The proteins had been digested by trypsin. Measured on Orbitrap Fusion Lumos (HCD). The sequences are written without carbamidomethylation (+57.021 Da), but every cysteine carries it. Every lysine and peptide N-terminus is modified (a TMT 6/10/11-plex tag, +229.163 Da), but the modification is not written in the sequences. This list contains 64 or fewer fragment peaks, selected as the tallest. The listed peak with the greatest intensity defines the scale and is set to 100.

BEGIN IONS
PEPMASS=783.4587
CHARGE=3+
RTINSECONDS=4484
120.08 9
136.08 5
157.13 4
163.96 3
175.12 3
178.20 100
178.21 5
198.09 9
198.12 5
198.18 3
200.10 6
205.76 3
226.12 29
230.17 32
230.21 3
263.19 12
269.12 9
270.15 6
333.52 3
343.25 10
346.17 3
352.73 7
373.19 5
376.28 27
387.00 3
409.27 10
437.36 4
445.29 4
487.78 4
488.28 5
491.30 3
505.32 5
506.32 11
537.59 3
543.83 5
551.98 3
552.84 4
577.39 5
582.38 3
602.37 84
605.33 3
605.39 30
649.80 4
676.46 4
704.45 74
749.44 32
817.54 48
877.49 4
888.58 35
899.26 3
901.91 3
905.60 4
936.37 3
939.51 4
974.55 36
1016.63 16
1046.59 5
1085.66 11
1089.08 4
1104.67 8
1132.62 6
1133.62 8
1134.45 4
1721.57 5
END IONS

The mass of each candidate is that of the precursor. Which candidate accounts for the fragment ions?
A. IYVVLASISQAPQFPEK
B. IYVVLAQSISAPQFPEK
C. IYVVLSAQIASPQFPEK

Option B. For the b and y ions, the match counts are 13 for A, 15 for B and 13 for C.

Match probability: 0.99
Interpreted peaks: 120.08 (imm F) | 136.08 (imm Y) | 198.12 (internal-PQ-CO) | 200.10 (internal-AQ) | 226.12 (internal-PQ) | 230.17 (cleaved tag) | 343.25 (b1) | 373.19 (internal-PQF) | 376.28 (y1) | 487.78 (y6^2+) | 505.32 (y2) | 506.32 (b2) | 577.39 (a3) | 602.37 (y3) | 605.39 (b3) | 676.46 (a4) | 704.45 (b4) | 749.44 (y4) | 817.54 (b5) | 877.49 (y5) | 888.58 (b6) | 974.55 (y6) | 1016.63 (b7) | 1085.66 (b8-H2O) | 1132.62 (y8) | 1133.62 (y8 isotope)